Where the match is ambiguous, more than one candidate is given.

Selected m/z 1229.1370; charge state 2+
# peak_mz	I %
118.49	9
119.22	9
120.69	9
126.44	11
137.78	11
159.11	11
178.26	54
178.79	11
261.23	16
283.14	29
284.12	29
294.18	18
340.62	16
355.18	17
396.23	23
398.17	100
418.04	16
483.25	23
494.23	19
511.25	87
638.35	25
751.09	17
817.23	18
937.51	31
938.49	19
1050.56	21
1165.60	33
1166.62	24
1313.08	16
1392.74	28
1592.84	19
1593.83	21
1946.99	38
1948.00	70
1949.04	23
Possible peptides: {"DPANLPWASLNIDIAIDSTGVFK": 0.90}
Modified residues: none | Molecular formula: C112H173N27O35 | Measured neutral mass: 2456.259 Da | Residues the ladder does not order: D1-A3, P6-A8, S9-L10, N11-I12, D13-I14, A15-D17, S18-V21, F22-K23
Marked peaks:
294.18,y2
638.35,y6
937.51,y9
1165.60,y11
1392.74,y13
1592.84,y15
284.12,b3
398.17,b4
511.25,b5
494.23,b5-NH3
283.14,int(PAN)
355.18,int(PWA)
396.23,int(PANL)
1593.83,y15 M+1

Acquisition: Recorded for this sample: organism: Saccharomyces cerevisiae. The enzyme used for digestion was trypsin. The experiment used HCD for fragmentation.